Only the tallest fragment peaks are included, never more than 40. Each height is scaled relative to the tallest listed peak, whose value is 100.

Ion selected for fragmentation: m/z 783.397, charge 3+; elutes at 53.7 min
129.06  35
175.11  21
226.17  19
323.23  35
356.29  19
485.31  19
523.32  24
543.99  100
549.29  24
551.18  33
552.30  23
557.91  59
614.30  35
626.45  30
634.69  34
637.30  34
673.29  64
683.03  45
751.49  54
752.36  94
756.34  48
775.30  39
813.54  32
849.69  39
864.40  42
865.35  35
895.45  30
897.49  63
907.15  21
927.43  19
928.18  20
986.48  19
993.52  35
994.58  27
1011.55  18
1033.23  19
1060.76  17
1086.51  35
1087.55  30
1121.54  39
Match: QRTHFTSQQLQELEATFQR 99%
Modifications: none
Formula: C101H158N32O33
Calculated monoisotopic mass: 2347.1669 Da
Bond coverage: 9 of 18
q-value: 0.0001
Measured neutral mass: 2347.169 Da
Peak labels: 175.11 [y1]; 551.18 [y4]; 751.49 [y6]; 864.40 [y7]; 993.52 [y8]; 1121.54 [y9]; 523.32 [b4]; 986.48 [b8]; 557.91 [b9++]; 614.30 [b10++]; 994.58 [y8 isotope]

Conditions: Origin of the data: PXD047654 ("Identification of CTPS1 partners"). Source organism: Homo sapiens. Sample details: strain: HEK293T; material: cells; extract: GFP-Trap immunoprecipitate, on-bead tryptic digest. Proteins were digested with trypsin. MS2 spectra: HCD, acquired on Orbitrap Fusion. Fragment tolerance: 0.5 m/z.